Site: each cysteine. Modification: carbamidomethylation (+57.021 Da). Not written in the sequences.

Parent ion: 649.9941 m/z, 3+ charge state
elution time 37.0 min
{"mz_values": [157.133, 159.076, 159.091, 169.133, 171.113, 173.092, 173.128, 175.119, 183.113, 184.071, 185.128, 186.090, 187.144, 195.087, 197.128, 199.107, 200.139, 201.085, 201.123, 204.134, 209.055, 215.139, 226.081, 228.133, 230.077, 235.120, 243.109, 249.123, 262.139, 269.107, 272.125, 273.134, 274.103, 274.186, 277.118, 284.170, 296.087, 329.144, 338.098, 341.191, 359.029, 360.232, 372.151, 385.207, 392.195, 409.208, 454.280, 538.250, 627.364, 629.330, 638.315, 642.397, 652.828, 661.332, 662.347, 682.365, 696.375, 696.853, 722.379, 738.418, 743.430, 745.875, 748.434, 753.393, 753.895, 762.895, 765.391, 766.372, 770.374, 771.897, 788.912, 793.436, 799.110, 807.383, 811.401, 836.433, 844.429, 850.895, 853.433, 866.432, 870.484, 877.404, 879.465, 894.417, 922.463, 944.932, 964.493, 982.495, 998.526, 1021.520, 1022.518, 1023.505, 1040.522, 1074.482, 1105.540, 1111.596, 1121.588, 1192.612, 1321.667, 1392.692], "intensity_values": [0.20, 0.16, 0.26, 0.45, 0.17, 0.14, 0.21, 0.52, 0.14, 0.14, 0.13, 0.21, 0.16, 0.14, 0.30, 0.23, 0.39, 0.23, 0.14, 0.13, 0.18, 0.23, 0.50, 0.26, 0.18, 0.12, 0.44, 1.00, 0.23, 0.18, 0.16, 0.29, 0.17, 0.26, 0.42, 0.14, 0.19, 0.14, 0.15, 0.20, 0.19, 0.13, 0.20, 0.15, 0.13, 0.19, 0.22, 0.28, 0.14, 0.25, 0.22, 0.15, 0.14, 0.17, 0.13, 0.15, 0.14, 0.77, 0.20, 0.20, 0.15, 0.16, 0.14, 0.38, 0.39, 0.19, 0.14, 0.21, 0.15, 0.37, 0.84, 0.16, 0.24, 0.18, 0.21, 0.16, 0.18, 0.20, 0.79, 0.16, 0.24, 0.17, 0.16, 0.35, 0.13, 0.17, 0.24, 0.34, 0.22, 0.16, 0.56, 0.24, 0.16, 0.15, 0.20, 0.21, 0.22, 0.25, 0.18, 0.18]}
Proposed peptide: NQEAIAEAVKQLDEFDK
How sure: 99%
Modifications: none | Intensity explained: 34% | Bond coverage: 13 of 16 | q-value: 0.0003 | Neutral mass: 1946.960 Da | Residues whose order the peaks leave open: N1-Q2, L12-D13, D16-K17
Fragment assignments: b2-17 = 226.081 | b2 = 243.109 | y2 = 262.139 | int AEA = 272.125 | int QEA = 329.144 | b3 = 372.151 | int EAIA = 385.207 | y3 = 409.208 | y4 = 538.250 | y11-17^2+ = 652.828 | y11^2+ = 661.332 | y12^2+ = 696.853 | y13^2+ = 753.393 | y13^2+ M+1 = 753.895 | y6 = 766.372 | b14^2+ = 770.374 | y14^2+ = 788.912 | y15-18^2+ = 844.429 | y15^2+ = 853.433 | y7-17 = 877.404 | y7 = 894.417 | y8 = 1022.518 | y9 = 1121.588 | y10 = 1192.612 | y11 = 1321.667 | y12 = 1392.692

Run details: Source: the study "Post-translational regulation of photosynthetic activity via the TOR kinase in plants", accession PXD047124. In terms of species, the sample is from Nicotiana benthamiana. Agroinfiltrated leaves; biotin-labelled proteins enriched on streptavidin beads, or GFP-fusions immunoprecipitated with anti-GFP nanobody beads; on-bead or S-trap trypsin digestion; C18 nanoLC, Q Exactive Plus positive mode, top-10 DDA. The sample: material: leaf; treatment: vehicle (DMSO). Enzyme: trypsin. For these spectra the fragmentation method was HCD.